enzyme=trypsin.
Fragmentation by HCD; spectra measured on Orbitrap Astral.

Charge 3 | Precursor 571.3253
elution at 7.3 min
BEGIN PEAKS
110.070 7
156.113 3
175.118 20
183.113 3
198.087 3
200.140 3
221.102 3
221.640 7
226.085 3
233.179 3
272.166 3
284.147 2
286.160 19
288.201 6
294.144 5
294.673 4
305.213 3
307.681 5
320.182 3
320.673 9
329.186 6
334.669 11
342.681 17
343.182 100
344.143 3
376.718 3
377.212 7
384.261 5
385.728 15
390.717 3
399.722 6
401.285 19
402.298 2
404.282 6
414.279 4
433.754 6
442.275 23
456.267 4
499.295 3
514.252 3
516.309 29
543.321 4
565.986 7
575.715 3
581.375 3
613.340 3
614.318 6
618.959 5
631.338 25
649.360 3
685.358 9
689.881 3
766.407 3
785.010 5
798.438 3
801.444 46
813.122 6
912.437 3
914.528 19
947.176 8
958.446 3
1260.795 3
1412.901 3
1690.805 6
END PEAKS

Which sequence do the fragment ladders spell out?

Precursor m/z 571.3253, charge 3+, neutral mass 1710.954 Da.

The y-ion series, read from the C-terminus, with a start of 19.018 (water plus a proton):
y1 175.118: +156.100 = R
y2 288.201: +113.083 = L/I
y3 401.285: +113.084 = L/I
y4 516.309: +115.024 = D
y5 631.338: +115.029 = perhaps D
y7 801.444: +170.106 = possibly A + V, or G + L/I (order not shown)
y8 914.528: +113.084 = L/I
Spacing between the final y ion and MH+: 797.43 = unidentified residues

The b series is read from the N-terminus and starts from a proton (1.007):
b1 442.275: +441.268 = H with the terminal +304.21
b3 685.358: +243.083 = possibly D + Q, or E + N, or G + W (order not shown)
b4 798.438: +113.080 = L/I

That gives (+304.21)-H[gap 243.083]LL[gap 170.106][gap 115.029]DLLR; these steps do not settle the rest. L is written for L/I.

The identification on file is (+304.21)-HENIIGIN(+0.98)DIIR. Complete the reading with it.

- EN: calculated 243.086, observed 243.083
- GI: calculated 170.106, observed 170.106
- N(+0.98): calculated 115.027, observed 115.029
The whole peptide comes to 1710.959 Da, against 1710.954 measured.

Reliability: 99%
Annotation:
  175.118 y1
  288.201 y2
  401.285 y3
  516.309 y4
  631.338 y5
  801.444 y7
  914.528 y8
  442.275 b1
  221.640 b1++
  286.160 b2++
  685.358 b3
  343.182 b3++
  798.438 b4
  399.722 b4++
  456.267 b5++
  384.261 y3-NH3
  614.318 y5-NH3
  334.669 b3-NH3++
  390.717 b4-H2O++
  414.279 a1
  543.321 a2
  344.143 internal IN(+0.98)D
  110.070 Imm-H
  305.213 cleaved tag